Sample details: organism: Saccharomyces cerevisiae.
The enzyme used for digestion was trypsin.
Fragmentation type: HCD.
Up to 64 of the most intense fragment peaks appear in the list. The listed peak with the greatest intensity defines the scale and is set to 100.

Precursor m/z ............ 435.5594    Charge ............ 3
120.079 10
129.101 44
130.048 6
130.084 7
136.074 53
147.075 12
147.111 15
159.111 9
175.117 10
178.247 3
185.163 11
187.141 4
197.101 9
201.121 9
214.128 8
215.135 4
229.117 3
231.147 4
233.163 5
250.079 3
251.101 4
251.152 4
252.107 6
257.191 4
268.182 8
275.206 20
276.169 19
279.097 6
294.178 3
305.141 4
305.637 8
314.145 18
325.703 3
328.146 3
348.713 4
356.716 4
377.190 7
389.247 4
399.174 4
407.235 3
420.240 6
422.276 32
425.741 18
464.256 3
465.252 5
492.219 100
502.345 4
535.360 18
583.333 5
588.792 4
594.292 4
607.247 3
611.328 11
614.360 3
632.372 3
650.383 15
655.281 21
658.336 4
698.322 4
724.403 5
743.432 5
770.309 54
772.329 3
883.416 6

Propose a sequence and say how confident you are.
GRYDYDLFKK
Reliability: very high, 99%

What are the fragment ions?
immonium F: 120.079
y1-H2O: 129.101
y1-NH3: 130.084
immonium Y: 136.074
y1: 147.111
b2-NH3: 197.101
int. DL-CO: 201.121
b2: 214.128
int. DL: 229.117
int. YD-CO: 251.101
y4 2+: 268.182
y2: 275.206
int. FK: 276.169
int. YD: 279.097
y5 2+: 325.703
b5 2+: 328.146
b3: 377.190
y6 2+: 407.235
y3: 422.276
b4: 492.219
y4: 535.360
y5-H2O: 632.372
y5: 650.383
b5: 655.281
b6: 770.309

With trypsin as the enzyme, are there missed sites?
The count is 2, after R2 and K9.